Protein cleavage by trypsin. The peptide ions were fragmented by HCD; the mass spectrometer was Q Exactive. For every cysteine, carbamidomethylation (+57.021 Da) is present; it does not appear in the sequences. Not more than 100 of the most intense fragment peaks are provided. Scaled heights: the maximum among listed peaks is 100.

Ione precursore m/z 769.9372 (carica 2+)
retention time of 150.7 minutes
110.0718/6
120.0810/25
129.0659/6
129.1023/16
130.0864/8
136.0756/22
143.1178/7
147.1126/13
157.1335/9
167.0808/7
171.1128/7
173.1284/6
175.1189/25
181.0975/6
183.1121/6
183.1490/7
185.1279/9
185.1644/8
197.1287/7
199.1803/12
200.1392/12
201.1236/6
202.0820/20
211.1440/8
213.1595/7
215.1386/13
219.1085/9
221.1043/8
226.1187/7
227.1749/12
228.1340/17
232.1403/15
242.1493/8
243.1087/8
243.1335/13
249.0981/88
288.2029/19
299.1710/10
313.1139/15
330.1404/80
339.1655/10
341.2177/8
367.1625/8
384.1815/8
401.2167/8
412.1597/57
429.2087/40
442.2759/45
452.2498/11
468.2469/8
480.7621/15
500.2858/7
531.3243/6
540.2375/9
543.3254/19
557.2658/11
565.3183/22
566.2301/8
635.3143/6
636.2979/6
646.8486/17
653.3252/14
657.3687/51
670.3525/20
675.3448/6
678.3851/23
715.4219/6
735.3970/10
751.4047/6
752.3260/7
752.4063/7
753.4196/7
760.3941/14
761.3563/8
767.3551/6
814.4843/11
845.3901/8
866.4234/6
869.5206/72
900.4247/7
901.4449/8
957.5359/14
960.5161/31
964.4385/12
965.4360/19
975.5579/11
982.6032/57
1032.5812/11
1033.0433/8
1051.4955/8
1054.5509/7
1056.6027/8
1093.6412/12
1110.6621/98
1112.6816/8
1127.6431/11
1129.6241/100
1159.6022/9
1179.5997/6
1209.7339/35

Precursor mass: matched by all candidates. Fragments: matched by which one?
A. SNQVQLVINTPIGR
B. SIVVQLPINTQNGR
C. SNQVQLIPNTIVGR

Option: A; peptide: SNQVQLVINTPIGR. Matches (b and y ions) = 14 for A, 3 for B and 11 for C.

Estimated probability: 99%
Fragment ions:
ion	m/z
y1	175.1189
b2	202.0820
y2	232.1403
b3-NH3	313.1139
b3	330.1404
internal-VQL	341.2177
a4	401.2167
b4	429.2087
y4	442.2759
b5-NH3	540.2375
y5	543.3254
b5	557.2658
b6-NH3	653.3252
y6	657.3687
b6	670.3525
b7-H2O	751.4047
y7-NH3	753.4196
y8	869.5206
y9	982.6032
y10-NH3	1093.6412
y10	1110.6621
y11	1209.7339